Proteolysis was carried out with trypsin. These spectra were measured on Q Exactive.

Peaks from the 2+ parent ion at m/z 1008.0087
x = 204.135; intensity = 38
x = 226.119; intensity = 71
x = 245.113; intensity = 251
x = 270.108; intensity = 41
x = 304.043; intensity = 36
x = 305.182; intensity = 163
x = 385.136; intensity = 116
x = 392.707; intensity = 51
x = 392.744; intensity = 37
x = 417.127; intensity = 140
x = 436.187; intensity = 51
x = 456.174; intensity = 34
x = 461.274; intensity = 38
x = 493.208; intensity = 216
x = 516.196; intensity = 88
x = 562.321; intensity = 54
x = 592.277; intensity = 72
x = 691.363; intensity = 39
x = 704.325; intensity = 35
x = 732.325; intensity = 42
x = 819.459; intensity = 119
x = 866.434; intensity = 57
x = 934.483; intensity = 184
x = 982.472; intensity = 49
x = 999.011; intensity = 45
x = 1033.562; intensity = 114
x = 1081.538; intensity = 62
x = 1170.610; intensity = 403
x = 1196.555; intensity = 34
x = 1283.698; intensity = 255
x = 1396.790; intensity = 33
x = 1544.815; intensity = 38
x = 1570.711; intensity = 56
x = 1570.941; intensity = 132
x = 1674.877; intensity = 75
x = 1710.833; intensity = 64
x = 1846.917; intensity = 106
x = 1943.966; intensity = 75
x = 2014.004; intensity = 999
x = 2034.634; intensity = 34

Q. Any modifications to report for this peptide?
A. Yes. What should be reported: deamidation on N4.

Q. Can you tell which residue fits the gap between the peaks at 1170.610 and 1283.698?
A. A difference of 113.088 is observed; it matches leucine or isoleucine (L/I), residue mass 113.084.

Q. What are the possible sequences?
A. APGN[+0.9840]DYLLHVDKETGVTGK, confident, 99%

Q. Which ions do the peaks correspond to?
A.
204.135 y2
226.119 b3
270.108 int. PGN[+0.9840]
305.182 y3
385.136 int. PGN[+0.9840]D
456.174 b5
461.274 y5
562.321 y6
691.363 y7
704.325 a7
732.325 b7
819.459 y8
934.483 y9
982.472 b9
999.011 precursor-H2O++
1033.562 y10
1081.538 b10
1170.610 y11
1196.555 b11
1283.698 y12
1396.790 y13
1674.877 y15
1710.833 b16
1846.917 y17
1943.966 y18

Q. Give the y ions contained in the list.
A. y2, y3, y5, y6, y7, y8, y9, y10, y11, y12, y13, y15, y17 and y18.

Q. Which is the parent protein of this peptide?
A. 34 kDa membrane antigen (tpd, A0A0B7H054, Treponema phagedenis), residues 170 to 188.

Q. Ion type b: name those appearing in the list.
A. b3, b5, b7, b9, b10, b11 and b16.

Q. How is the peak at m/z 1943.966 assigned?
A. m/z 1943.966 is labelled y18, which refers to the last 18 residues (PGNDYLLHVDKETGVTGK), charge 1+.